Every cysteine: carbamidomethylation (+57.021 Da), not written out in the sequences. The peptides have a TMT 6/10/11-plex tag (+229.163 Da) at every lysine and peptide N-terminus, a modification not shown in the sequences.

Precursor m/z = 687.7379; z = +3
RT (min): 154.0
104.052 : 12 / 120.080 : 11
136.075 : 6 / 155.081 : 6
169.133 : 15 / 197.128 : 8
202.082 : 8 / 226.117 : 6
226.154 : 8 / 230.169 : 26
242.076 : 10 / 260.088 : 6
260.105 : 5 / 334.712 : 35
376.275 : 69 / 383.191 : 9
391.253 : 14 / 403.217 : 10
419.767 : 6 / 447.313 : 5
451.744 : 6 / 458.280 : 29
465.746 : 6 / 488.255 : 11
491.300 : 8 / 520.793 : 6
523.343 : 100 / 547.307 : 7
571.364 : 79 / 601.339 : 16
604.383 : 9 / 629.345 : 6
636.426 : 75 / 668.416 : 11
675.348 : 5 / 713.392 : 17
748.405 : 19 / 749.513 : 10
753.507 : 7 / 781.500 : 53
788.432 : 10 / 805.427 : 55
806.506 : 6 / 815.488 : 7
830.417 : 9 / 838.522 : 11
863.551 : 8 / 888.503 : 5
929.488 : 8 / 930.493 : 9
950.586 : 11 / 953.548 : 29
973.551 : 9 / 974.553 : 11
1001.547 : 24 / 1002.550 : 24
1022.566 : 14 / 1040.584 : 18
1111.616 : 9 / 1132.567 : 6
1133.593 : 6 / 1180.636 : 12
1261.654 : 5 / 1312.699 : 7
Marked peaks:
  120.080 imm(F)
  202.082 internal SN
  230.169 tag ion
  242.076 internal GDS-H2O
  260.088 internal GDS
  376.275 y1
  383.191 internal PIGD
  458.280 b2
  523.343 y2
  571.364 b3
  636.426 y3
  668.416 b4
  749.513 y4
  753.507 a5
  781.500 b5
  838.522 b6
  863.551 y5
  950.586 y6
  953.548 b7
  1022.566 b8-H2O
  1040.584 b8
  1111.616 b9
  1180.636 b10-H2O
  1312.699 b11
Candidate: LDLPIGDSASNLLFK
Est. probability: 0.99
Formula: C89[13C]8H159N19[15N]2O27 | Mass error: -0.2 ppm | Share of listed intensity explained: 58% | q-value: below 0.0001 | Source protein: CTP synthase (CTPS2, A0ABI7W2S4) | Location: 316-330 | Neutral mass: 2060.192 Da | Residues whose order the peaks leave open: L1-D2

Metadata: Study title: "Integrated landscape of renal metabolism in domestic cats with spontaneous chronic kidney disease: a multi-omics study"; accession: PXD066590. Sample: Felis catus. Sample conditions: material: kidney cortex. Cleavage enzyme: trypsin. Instrument | Orbitrap Fusion Lumos.